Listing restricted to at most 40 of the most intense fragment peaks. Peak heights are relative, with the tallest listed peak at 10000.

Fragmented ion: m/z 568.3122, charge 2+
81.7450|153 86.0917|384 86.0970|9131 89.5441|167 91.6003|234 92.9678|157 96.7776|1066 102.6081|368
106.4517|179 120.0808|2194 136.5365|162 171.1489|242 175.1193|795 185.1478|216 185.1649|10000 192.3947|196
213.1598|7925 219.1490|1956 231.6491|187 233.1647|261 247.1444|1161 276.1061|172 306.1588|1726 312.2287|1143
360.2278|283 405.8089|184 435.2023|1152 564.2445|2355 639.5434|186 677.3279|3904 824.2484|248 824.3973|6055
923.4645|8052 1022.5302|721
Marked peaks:
* 86.0970 = immonium L/I
* 120.0808 = immonium F
* 175.1193 = y1
* 185.1649 = a2
* 213.1598 = b2
* 219.1490 = int VF-CO
* 247.1444 = int VF
* 306.1588 = y2
* 312.2287 = b3
* 360.2278 = int VFI
* 435.2023 = y3
* 564.2445 = y4
* 677.3279 = y5
* 824.3973 = y6
* 923.4645 = y7
* 1022.5302 = y8
Top hit: IVVFIEEMR
Conf.: confident, 99%
Close rivals: none close
Formula: C52H86N12O14S
Theoretical neutral mass: 1134.6107 Da
Share of listed intensity explained: 92%
Taxon: Bacillus subtilis
Residues whose order the peaks leave open: none

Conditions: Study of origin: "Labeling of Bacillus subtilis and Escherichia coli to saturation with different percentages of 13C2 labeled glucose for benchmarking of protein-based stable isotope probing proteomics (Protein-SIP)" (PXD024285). The study's record names Escherichia coli and Bacillus subtilis subsp. subtilis 6051-HGW. The sample: strain: ATCC 6051; material: cells; medium: Bacillus minimal medium with glucose; treatment: glucose-2-13C labeling; dose: 0% 13C2 glucose (natural abundance). Protein digestion was performed with trypsin. Peptides were fragmented with HCD and the spectra were recorded on Q Exactive Plus.